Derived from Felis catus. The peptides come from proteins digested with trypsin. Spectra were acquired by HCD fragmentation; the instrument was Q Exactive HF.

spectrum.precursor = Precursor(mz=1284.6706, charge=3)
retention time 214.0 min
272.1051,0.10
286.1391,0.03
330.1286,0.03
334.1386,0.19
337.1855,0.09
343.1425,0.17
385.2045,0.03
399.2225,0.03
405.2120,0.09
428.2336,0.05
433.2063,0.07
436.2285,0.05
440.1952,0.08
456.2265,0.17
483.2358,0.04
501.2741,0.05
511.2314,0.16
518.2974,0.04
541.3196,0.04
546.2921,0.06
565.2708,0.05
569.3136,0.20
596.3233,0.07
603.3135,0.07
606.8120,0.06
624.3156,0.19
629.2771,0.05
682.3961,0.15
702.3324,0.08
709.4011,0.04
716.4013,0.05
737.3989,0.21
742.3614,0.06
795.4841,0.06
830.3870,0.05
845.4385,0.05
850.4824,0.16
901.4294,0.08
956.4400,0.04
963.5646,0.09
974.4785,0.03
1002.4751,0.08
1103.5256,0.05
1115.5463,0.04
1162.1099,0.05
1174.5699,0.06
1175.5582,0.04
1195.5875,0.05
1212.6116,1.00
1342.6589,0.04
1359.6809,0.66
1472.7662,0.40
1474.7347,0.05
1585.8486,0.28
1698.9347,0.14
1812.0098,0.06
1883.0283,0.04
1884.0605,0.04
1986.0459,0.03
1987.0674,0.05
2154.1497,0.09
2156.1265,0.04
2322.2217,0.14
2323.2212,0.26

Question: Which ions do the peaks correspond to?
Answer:
- y3 +NFR, 436.2285
- y4 +E, 565.2708
- y5 +H, 702.3324
- y6 +Q, 830.3870
- y7 +A, 901.4294
- y8 +T, 1002.4751
- y9 +L, 1115.5463
- y10 +P, 1212.6116
- y10^2+, 606.8120
- y11 +F, 1359.6809
- y12 +L, 1472.7662
- y13 +L, 1585.8486
- y14 +L, 1698.9347
- y15 +L, 1812.0098
- y16 +A, 1883.0283
- y17 +C, 1986.0459
- y19 +PA, 2154.1497
- y21 +PA, 2322.2217
- b3 +FAD, 334.1386
- b4 +V, 433.2063
- b5 +L, 546.2921
- b6 +G, 603.3135
- b7 +L, 716.4013
- b8 +E, 845.4385
- b9 +E, 974.4785
- b10 +E, 1103.5256
- b11 +A, 1174.5699
- y10-NH3, 1195.5875
- y11-NH3, 1342.6589
- a4, 405.2120
- a5, 518.2974
- int. PAC, 272.1051
- int. ADV, 286.1391
- int. EEA, 330.1286
- int. PAPA, 337.1855
- int. APAC, 343.1425
- int. ADVL, 399.2225
- int. PAPAC, 440.1952
- int. PACAL, 456.2265
- int. PAPACA, 511.2314
- int. PACALL, 569.3136
- y21 iso1, 2323.2212

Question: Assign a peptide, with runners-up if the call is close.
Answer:
* FADVLGLEEEALGSVPAPACALLLLFPLTAQHENFR: 0.99

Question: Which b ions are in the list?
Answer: b3, b4, b5, b6, b7, b8, b9, b10 and b11.

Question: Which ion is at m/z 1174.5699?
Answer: The identity of the m/z 1174.5699 peak is b11: the first 11 residues (FADVLGLEEEA), charge 1+.